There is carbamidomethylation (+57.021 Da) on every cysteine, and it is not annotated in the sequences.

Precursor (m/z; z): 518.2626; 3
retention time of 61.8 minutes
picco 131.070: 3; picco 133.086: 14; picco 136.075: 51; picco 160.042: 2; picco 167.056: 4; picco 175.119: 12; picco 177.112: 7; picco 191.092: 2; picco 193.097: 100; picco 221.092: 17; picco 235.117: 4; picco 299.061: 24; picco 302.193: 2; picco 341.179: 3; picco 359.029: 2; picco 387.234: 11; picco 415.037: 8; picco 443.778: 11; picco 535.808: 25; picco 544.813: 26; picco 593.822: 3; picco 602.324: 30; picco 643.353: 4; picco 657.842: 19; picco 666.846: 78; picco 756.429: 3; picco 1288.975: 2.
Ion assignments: 136.08 -> Y immonium, 175.12 -> y1, 193.10 -> a2, 221.09 -> b2, 387.23 -> y6 2+, 443.78 -> y7 2+, 535.81 -> y8-H2O 2+, 544.81 -> y8 2+, 593.82 -> y9-NH3 2+, 602.32 -> y9 2+, 643.35 -> y5-NH3, 657.84 -> y10-H2O 2+, 666.85 -> y10 2+, 756.43 -> y6-NH3
Sequence: GYEDW(ox)LLSEIRR (confidence 90%)
Error: -1.4 ppm | Share of listed intensity explained: 83% | Backbone bonds with an ion: 6 of 11 | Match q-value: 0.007

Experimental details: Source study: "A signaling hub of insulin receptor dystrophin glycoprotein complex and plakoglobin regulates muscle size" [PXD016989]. The origin of the sample is Mus musculus. Recorded for this sample: extract: anion exchange (Resource Q) protein complex fraction, SDS-PAGE lane in-gel digest. Peptides were produced with trypsin as the protease. Mass spectrometer Q Exactive, fragmentation HCD.